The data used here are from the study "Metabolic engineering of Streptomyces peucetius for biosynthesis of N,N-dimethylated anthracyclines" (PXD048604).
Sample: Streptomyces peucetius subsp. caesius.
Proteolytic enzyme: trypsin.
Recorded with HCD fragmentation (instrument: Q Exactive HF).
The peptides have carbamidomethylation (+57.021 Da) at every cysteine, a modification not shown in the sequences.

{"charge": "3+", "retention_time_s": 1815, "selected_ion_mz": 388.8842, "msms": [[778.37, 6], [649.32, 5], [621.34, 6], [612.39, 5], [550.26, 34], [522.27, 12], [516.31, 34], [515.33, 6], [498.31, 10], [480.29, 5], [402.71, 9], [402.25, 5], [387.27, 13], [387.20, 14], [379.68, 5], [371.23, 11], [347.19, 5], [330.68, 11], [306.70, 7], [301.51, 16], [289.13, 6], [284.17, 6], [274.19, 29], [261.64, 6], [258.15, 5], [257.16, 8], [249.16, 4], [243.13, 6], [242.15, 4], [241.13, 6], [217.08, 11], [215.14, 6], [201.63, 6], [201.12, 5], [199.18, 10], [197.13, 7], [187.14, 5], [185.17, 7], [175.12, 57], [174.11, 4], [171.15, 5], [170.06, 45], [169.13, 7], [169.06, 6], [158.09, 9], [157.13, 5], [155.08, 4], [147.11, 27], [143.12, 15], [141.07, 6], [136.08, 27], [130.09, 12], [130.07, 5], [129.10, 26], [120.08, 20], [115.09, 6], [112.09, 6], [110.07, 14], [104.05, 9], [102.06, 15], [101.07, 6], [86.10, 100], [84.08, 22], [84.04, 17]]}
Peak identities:
175.12  y1
274.19  y2
387.27  y3
516.31  y4
387.20  b3
550.26  b4
649.32  b5
778.37  b6
158.09  y1-NH3
257.16  y2-NH3
498.31  y4-H2O
241.13  b2-NH3
522.27  a4
621.34  a5
215.14  int(EI-CO)
243.13  int(EI)
84.04  immonium E-H2O
86.10  immonium L/I
102.06  immonium E
112.09  immonium R-NH3
136.08  immonium Y
Sequence: TREYVEIVR, 99%
Modified residues: none
Error: +0.8 ppm
Intensity explained: 50%
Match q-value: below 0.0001
Protein: LLM class F420-dependent oxidoreductase (OGH68_07025, A0ABY6I5U7)
Residues: 116-124
Protein's organism: Streptomyces peucetius
Observed mass: 1163.631 Da
Order taken from the database: T1-E3